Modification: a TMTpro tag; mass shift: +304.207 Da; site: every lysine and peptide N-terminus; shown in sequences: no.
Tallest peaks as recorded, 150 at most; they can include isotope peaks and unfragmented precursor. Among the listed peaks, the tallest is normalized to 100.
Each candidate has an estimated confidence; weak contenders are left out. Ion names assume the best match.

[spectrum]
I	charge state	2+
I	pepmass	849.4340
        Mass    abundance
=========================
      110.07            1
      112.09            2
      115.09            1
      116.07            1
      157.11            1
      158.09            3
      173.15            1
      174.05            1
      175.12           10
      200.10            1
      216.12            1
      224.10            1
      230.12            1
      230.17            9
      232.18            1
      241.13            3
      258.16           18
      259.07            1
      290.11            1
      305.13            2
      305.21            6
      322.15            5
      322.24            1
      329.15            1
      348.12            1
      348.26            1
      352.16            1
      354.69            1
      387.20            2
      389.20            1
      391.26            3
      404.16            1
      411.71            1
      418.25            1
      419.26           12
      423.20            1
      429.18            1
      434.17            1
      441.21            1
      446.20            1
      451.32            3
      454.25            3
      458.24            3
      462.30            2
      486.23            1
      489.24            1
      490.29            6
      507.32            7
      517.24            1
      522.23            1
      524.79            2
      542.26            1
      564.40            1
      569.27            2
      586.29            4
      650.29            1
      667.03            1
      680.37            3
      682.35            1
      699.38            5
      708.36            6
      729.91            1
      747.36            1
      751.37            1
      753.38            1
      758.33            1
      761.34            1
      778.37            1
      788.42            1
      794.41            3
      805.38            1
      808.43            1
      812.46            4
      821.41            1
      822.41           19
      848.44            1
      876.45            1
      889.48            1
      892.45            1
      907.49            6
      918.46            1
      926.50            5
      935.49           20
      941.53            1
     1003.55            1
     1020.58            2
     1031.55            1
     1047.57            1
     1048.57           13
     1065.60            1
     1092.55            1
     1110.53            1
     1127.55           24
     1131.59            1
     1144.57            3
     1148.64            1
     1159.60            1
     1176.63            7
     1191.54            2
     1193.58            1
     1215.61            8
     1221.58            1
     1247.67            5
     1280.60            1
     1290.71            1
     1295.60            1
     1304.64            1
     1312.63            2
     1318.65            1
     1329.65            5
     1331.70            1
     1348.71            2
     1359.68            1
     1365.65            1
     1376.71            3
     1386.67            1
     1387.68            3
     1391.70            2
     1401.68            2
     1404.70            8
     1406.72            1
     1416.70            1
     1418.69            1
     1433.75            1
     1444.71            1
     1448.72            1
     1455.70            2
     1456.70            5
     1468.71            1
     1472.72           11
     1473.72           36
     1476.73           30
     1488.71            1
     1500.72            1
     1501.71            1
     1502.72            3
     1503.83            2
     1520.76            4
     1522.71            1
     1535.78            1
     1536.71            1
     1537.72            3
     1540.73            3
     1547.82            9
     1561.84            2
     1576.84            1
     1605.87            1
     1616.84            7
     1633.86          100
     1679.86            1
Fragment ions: immonium R-NH3 (112.09), y1-H2O (157.11), y1-NH3 (158.09), y1 (175.12), y2-CH4SO (258.16), y2-NH3 (305.13), cleaved tag (305.21), y2 (322.15), QAE internal (329.15), AEM[+15.9949] internal (348.12), y3-CH4SO (387.20), a1 (391.26), AW[+31.9898]N internal (404.16), b1 (419.26), y3-NH3 (434.17), W[+31.9898]NI internal (446.20), y4-CH4SO (458.24), a2 (462.30), b2 (490.29), AW[+31.9898]NI internal (517.24), y4 (522.23), y5-CH4SO (586.29), y5 (650.29), a3 (680.37), y6-CH4SO (699.38), b3 (708.36), a4 (794.41), b4-NH3 (805.38), y7-CH4SO (812.46), b4 (822.41), a5 (907.49), b5-NH3 (918.46), y8-CH4SO (926.50), b5 (935.49), a6 (1020.58), b6-NH3 (1031.55), b6 (1048.57), y9-CH4SO (1144.57), a7 (1148.64), b7-NH3 (1159.60), b7 (1176.63), y9-NH3 (1191.54), y10-CH4SO (1215.61), b8 (1247.67), a9 (1348.71), b9-NH3 (1359.68), b9 (1376.71)
Assignment: NAW[+31.9898]NIIQAEM[+15.9949]R
ID confidence: fairly confident
PTMs: dioxidation on W3 and oxidation on M10
Molecular formula: C66[13C]7H117N19[15N]2O23S
Monoisotopic mass: 1696.8527 Da
Error: +0.4 ppm
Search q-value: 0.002
Protein: Tetraspanin-9 (Tspan9, Q8BJU2)
Protein positions: 136-146
Protein's organism: Mus musculus
Neutral mass: 1696.853 Da

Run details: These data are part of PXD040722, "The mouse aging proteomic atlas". Biological source: Mus musculus. Recorded for this sample: strain: C57BL/6J; genotype: wild type; mixed in run: ages 6, 15, 24 and 30 months. Proteins were proteolysed with trypsin. MS instrument: Orbitrap Fusion Lumos.